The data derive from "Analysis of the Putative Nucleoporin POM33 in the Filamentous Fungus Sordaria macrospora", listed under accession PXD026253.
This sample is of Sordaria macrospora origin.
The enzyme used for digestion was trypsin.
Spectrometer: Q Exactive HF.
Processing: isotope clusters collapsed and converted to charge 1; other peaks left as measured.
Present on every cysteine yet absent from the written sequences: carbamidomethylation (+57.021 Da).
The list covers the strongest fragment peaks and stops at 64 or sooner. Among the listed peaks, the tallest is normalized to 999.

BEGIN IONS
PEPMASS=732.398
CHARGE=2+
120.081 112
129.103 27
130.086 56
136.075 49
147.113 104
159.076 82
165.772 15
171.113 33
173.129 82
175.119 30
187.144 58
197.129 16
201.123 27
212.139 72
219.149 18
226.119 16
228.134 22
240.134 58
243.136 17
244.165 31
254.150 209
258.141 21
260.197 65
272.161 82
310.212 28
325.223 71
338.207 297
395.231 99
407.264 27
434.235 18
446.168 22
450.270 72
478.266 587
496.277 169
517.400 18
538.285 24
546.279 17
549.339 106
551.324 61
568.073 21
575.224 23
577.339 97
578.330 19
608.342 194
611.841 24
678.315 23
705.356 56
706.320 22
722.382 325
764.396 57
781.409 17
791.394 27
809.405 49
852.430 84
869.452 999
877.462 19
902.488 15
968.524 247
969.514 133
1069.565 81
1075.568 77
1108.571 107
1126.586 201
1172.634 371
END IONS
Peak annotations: 147.113 y1 +K; 260.197 y2 +L; 407.264 y3 +F; 551.324 y5 +GS; 608.342 y6 +G; 722.382 y7 +N; 869.452 y8 +F; 968.524 y9 +V; 1069.565 y10 +T; 1126.586 y11 +G; 338.207 b3 +[Gln->pyro-Glu]-QIL; 395.231 b4 +G; 496.277 b5 +T; 129.103 y1-H2O; 130.086 y1-NH3; 705.356 y7-NH3; 852.430 y8-NH3; 1108.571 y11-H2O; 478.266 b5-H2O; 577.339 b6-H2O; 197.129 a2; 310.212 a3; 159.076 internal GT; 171.113 internal LG; 173.129 internal TV-CO; 201.123 internal TV; 254.150 internal LGT-H2O; 272.161 internal LGT; 120.081 imm. F
Potential peptides:
1) [Gln->pyro-Glu]-QILGTVFNGGSFLK (prob. 0.99)
Molecular formula: C69H106N16O19; Taxon: Sordaria macrospora; Residues whose order the peaks leave open: Q1-L3, G10-S11